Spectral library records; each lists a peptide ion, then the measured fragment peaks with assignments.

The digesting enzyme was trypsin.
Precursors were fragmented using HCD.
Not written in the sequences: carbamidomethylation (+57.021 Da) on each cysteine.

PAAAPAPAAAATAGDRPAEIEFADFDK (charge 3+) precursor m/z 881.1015
141.102, 23.6 "a2"
169.097, 44.9 "b2"
175.119, 4.9
240.134, 100.0 "b3"
262.139, 6.6 "y2"
282.069, 17.2
283.176, 27.3 "a4"
288.203, 28.4
299.096, 10.4
311.171, 52.4 "b4"
337.187, 8.5 "internal APAP"
393.102, 7.2
408.224, 11.9 "b5"
409.207, 15.8 "y3"
410.128, 23.2
479.261, 11.7 "b6"
524.233, 7.0 "y4"
532.275, 6.2
573.191, 12.2
595.273, 7.2 "y5"
669.330, 11.3
721.685, 5.2
742.343, 7.0 "y6"
896.458, 11.0
962.459, 6.8 "y18^2+"
997.978, 5.1 "y19^2+"
998.479, 9.8 "y19^2+ isotope"
1009.478, 4.6
1025.500, 13.1
1082.022, 35.1 "y21^2+"
1117.540, 7.1 "y22^2+"
1118.038, 13.0 "y22^2+ isotope"
1166.068, 48.9 "y23^2+"
1188.568, 17.4
1201.590, 5.9 "y24^2+"
1202.084, 9.8 "y24^2+ isotope"
1237.110, 4.6 "y25^2+"
1351.622, 7.6
1437.703, 5.8 "y12"
1923.925, 8.1 "y18"
Reliability: almost certain, 99%